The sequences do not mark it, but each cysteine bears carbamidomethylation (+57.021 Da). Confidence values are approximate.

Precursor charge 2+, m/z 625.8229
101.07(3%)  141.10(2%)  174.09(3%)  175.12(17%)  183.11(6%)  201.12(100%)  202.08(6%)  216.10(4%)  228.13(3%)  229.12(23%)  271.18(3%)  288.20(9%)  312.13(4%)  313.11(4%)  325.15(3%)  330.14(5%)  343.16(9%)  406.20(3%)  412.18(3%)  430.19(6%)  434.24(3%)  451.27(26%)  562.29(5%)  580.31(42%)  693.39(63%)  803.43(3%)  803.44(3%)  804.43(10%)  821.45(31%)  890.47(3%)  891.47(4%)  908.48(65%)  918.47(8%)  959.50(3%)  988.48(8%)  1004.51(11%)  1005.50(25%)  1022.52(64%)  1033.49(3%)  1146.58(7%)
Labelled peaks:
| m/z | ion |
|---|---|
| 101.07 | imm Q |
| 174.09 | int NS-CO |
| 175.12 | y1 |
| 201.12 | a2 |
| 202.08 | int NS |
| 216.10 | int SQ |
| 228.13 | int LN |
| 229.12 | b2 |
| 271.18 | y2-NH3 |
| 288.20 | y2 |
| 312.13 | int NSQ-H2O |
| 325.15 | b3-H2O |
| 330.14 | int NSQ |
| 343.16 | b3 |
| 406.20 | int LEY |
| 412.18 | b4-H2O |
| 430.19 | b4 |
| 434.24 | y3-NH3 |
| 451.27 | y3 |
| 562.29 | y4-H2O |
| 580.31 | y4 |
| 693.39 | y5 |
| 803.44 | y6-H2O |
| 804.43 | y6-NH3 |
| 821.45 | y6 |
| 890.47 | y7-H2O |
| 908.48 | y7 |
| 1004.51 | y8-H2O |
| 1005.50 | y8-NH3 |
| 1022.52 | y8 |
Candidate: DLNSQLEYLR
Posterior probability: 0.99
PTMs: none
Bond coverage: 8 of 9
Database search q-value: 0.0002
Measured neutral mass: 1249.631 Da
Residues whose order the peaks leave open: D1-L2

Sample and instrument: The sample was digested using trypsin. The mass spectrometer was Orbitrap Fusion Lumos.